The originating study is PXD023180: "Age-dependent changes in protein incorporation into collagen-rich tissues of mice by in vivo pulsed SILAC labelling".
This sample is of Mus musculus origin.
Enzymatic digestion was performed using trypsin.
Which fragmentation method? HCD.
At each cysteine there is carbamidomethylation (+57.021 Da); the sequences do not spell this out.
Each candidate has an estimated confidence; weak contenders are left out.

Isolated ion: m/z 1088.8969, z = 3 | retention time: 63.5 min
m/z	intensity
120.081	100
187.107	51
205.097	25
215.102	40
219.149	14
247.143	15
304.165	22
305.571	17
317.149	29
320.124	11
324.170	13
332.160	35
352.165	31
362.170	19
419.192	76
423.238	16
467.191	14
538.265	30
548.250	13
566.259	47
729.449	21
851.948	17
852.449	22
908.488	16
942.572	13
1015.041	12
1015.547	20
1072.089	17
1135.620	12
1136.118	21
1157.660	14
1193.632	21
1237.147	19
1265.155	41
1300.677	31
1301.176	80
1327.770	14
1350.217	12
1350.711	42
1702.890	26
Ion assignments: 729.449 y_7 | 942.572 y_9 | 1157.660 y_11 | 1327.770 y_13 | 1702.890 y_16 | 851.948 y_16(2+) | 908.488 y_17(2+) | 1015.041 y_19(2+) | 1135.620 y_21(2+) | 1265.155 y_24(2+) | 1300.677 y_25(2+) | 1350.217 y_26(2+) | 215.102 b_2 | 362.170 b_3 | 419.192 b_4 | 566.259 b_5 | 548.250 b_5-18 | 187.107 a_2 | 538.265 a_5 | 205.097 int(FG) | 219.149 int(VF-28) | 247.143 int(VF) | 304.165 int(VFG) | 352.165 int(FGF) | 120.081 immonium F | 852.449 y_16(2+)+i | 1015.547 y_19(2+)+i | 1136.118 y_21(2+)+i | 1301.176 y_25(2+)+i
Sequence: DVFGFVAGSDQLNVISCQGLSQGRP(ox)GISLVK
Certainty: speculative
Measured neutral mass: 3263.669 Da